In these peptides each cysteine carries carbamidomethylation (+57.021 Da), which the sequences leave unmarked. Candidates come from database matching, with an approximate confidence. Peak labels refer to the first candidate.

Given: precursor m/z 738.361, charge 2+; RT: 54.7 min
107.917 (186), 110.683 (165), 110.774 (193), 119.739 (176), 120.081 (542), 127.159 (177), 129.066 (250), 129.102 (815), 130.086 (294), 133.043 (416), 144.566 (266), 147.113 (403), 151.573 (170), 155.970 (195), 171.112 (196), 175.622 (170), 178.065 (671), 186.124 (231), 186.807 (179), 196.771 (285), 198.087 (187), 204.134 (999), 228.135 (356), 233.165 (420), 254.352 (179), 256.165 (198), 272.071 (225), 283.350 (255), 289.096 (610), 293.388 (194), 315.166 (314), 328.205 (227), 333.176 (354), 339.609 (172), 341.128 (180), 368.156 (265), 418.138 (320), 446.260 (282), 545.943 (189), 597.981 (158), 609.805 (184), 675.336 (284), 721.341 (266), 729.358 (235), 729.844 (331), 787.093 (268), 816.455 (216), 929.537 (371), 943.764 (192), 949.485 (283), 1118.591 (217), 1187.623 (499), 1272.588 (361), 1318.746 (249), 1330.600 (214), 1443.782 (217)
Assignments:
* 147.11 = y1
* 204.13 = y2
* 333.18 = y3
* 446.26 = y4
* 816.46 = y7
* 929.54 = y8
* 1187.62 = y10
* 289.10 = b2
* 418.14 = b3
* 1272.59 = b10
* 129.10 = y1-H2O
* 130.09 = y1-NH3
* 186.12 = y2-H2O
* 315.17 = y3-H2O
* 272.07 = b2-NH3
* 133.04 = a1
* 729.36 = precursor-H2O²⁺
* 729.84 = precursor-NH3²⁺
Sequences that fit:
* CQEEIDRVLEGK (prob. 99%)
Chemical formula: C60H102N18O23S | Monoisotopic mass: 1474.7086 Da | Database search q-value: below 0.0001 | Neutral mass: 1474.707 Da

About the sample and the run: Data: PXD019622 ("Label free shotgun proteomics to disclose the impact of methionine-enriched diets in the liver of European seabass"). Species: Dicentrarchus labrax. Recorded for this sample: material: liver; time: 85 days of feeding. The digestion used trypsin. Which instrument? Q Exactive.